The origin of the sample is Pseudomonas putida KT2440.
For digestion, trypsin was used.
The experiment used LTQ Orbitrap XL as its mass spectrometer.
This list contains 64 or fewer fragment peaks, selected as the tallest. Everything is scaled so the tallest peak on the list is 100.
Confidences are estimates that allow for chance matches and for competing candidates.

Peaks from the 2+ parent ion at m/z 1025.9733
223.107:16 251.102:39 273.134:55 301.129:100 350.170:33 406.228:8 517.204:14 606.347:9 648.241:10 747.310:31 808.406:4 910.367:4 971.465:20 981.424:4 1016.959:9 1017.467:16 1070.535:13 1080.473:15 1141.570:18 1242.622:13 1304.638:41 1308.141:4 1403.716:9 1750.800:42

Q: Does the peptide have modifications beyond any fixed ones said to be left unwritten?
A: No, none to report.

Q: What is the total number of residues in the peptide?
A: Its length is 18 residues.

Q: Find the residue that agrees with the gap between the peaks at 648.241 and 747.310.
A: Here the gap is 99.069, a match for valine (V) with its residue mass of 99.068.

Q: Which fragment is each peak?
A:
223.107 YS-CO internal
251.102 YS internal
273.134 a2
301.129 b2
350.170 VYS internal
406.228 y4
517.204 b4
606.347 y6
648.241 b5
747.310 b6
808.406 y8
910.367 b7
971.465 y9
981.424 b8
1016.959 precursor-H2O(2+)
1017.467 precursor-NH3(2+)
1070.535 y10
1080.473 b9
1141.570 y11
1304.638 y12
1403.716 y13
1750.800 y16

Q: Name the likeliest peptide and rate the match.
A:
#1 HYTDMVYAVYSDSLSTAK, probability 0.98